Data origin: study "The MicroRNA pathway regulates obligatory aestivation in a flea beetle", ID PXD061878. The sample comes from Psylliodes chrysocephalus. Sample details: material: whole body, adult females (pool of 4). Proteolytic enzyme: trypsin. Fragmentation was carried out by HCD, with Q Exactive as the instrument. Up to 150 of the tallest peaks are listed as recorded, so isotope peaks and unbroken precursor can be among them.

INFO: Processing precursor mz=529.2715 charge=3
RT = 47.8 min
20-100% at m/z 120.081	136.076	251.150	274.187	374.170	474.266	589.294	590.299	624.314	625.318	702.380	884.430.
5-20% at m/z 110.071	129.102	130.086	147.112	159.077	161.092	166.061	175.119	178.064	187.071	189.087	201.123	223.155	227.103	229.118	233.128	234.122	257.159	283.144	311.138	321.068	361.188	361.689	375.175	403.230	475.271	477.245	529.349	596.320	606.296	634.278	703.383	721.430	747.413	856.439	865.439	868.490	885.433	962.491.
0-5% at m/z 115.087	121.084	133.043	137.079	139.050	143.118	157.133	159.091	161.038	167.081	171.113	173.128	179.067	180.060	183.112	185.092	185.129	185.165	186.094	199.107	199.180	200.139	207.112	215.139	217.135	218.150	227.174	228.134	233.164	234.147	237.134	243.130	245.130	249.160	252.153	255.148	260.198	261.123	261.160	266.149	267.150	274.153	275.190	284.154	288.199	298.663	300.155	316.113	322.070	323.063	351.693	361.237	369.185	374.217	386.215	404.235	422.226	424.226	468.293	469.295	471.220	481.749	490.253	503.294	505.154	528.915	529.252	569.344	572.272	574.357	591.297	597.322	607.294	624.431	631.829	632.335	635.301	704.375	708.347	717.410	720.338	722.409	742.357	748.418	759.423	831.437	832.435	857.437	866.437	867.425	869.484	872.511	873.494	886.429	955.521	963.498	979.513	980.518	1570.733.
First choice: LHPEFPYIDAEVR
Conf.: almost certain
Precursor error: -0.6 ppm | Explained intensity: 69% | Backbone bonds with an ion: 10 of 12 | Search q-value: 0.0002 | Observed mass: 1584.793 Da | Residues whose order the peaks leave open: L1-H2, P3-E4
Ion assignments: 175.119 y1, 274.187 y2, 403.230 y3, 474.266 y4, 589.294 y5, 702.380 y6, 351.693 y6^2, 865.439 y7, 962.491 y8, 481.749 y8^2, 251.150 b2, 477.245 b4, 624.314 b5, 361.188 b6^2, 884.430 b7, 257.159 y2-17, 572.272 y5-17, 490.253 b8-18^2, 223.155 a2, 596.320 a5, 856.439 a7, 159.077 int. DA-28, 187.071 int. DA, 199.107 int. PE-28, 201.123 int. ID-28, 217.135 int. FP-28, 227.103 int. PE, 229.118 int. ID, 233.128 int. PY-28, 245.130 int. FP, 261.123 int. PY, 300.155 int. IDA, 316.113 int. DAE, 374.170 int. PEF, 471.220 int. PEFP, 110.071 H immonium, 120.081 F immonium, 136.076 Y immonium, 121.084 F immonium 13C, 137.079 Y immonium 13C, 252.153 b2 13C, 275.190 y2 13C, 361.689 b6^2 13C, 375.175 int. PEF 13C, 404.235 y3 13C, 475.271 y4 13C, 590.299 y5 13C, 591.297 y5 13C2, 597.322 a5 13C, 625.318 b5 13C, 703.383 y6 13C, 857.437 a7 13C, 866.437 y7 13C, 885.433 b7 13C, 886.429 b7 13C2, 963.498 y8 13C
Likely also present: C[Carbamidomethyl]C[Carbamidomethyl]PSVFDFTHIAK/3 at m/z 527.91, with 147.112 y1, 218.150 y2, 321.068 b2, 468.293 y4, 505.154 b4, 569.344 y5, 831.437 y7